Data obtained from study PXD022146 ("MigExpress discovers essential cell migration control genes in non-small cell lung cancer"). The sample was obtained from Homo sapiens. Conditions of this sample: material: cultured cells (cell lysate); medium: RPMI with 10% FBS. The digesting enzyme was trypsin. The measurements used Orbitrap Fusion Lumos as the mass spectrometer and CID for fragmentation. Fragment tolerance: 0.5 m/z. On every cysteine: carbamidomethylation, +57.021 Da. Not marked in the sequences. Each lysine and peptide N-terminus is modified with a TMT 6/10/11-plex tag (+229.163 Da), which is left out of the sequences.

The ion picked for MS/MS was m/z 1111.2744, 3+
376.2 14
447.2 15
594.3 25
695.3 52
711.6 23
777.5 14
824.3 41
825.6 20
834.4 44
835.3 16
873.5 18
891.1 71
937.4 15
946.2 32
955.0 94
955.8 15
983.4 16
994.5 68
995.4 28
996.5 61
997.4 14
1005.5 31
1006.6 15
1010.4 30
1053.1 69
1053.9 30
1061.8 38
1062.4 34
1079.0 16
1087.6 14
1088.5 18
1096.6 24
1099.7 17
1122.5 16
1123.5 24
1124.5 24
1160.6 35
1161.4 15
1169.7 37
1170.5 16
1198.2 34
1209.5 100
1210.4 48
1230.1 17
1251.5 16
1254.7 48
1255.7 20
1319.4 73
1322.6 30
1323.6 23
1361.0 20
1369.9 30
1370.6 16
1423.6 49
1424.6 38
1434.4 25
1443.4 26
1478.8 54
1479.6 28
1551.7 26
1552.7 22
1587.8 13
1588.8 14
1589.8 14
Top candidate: LGVTCIHIQNGMNLQTLSQGLETFAK (confident, 99%)
Molecular formula: C140[13C]8H245N37[15N]2O43S2
Monoisotopic mass: 3330.7834 Da
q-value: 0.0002
Source protein: Magnesium-dependent phosphatase 1 (MDP1, Q86V88)
Taxon: Homo sapiens
Order not shown by the fragments: L1-I6, N10-G11
Peak annotations: 376.2 (y1) | 447.2 (y2) | 594.3 (y3) | 695.3 (y4) | 711.6 (b11++) | 777.5 (b12++) | 824.3 (y5) | 834.4 (b13++) | 873.5 (b6) | 891.1 (b14++) | 937.4 (y6) | 955.0 (b15++) | 994.5 (y7) | 995.4 (y7 isotope) | 996.5 (b16-H2O++) | 1005.5 (b16++) | 1010.4 (b7) | 1053.1 (b17-H2O++) | 1061.8 (b17++) | 1096.6 (b18-H2O++ or y18-NH3++) | 1122.5 (y8) | 1123.5 (b8) | 1160.6 (b19-H2O++) | 1169.7 (b19++) | 1198.2 (b20++) | 1209.5 (y9) | 1210.4 (y9 isotope) | 1230.1 (y20++) | 1251.5 (b9) | 1254.7 (b21++) | 1319.4 (b22++) | 1322.6 (y10) | 1323.6 (y10 isotope) | 1369.9 (b23++) | 1423.6 (y11) | 1424.6 (y11 isotope) | 1443.4 (b24++) | 1478.8 (b25++) | 1551.7 (y12) | 1552.7 (y12 isotope)